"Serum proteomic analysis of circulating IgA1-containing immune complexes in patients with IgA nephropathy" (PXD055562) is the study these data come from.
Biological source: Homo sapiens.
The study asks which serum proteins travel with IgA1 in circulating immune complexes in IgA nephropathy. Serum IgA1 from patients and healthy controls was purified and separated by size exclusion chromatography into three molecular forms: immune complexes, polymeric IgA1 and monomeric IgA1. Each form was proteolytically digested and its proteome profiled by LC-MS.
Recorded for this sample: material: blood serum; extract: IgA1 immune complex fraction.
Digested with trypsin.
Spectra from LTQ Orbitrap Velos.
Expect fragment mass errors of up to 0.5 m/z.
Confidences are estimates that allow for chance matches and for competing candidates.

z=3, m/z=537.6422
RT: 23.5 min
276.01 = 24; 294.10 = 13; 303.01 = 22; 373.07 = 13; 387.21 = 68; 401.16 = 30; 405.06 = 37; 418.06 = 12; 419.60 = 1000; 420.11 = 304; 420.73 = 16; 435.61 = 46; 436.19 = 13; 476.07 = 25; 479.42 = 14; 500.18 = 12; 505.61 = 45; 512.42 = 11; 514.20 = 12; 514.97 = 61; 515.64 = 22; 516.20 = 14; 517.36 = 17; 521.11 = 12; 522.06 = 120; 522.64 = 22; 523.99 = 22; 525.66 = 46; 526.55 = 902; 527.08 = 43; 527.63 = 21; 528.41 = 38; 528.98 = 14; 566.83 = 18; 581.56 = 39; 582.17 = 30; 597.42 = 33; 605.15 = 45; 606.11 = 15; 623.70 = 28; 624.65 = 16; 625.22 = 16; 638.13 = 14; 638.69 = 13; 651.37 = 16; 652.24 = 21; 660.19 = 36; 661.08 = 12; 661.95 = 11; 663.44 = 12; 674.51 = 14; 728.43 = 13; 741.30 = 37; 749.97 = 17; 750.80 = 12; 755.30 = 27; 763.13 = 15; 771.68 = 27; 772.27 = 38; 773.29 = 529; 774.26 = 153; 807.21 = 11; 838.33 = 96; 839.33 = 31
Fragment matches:
| m/z | ion |
|---|---|
| 419.60 | y7^2 |
| 773.29 | b7 |
| 774.26 | b7 iso1 |
| 838.33 | y7 |
| 387.21 | b7^2 |
| 525.66 | y9^2 |
| 435.61 | b8^2 |
| 741.30 | y6 |
| 660.19 | b6 |
| 597.42 | b11^2 |
| 839.33 | y7 iso1 |
| 303.01 | a3 |
| 661.08 | b6 iso1 |
Candidates, best first:
  TTKTEVIPPLIENR - confident
Modifications: none; Precursor mass error: +0.5 ppm; Share of listed intensity explained: 47%; Cleavages seen: 5 of 13; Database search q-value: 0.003; Protein's organism: Homo sapiens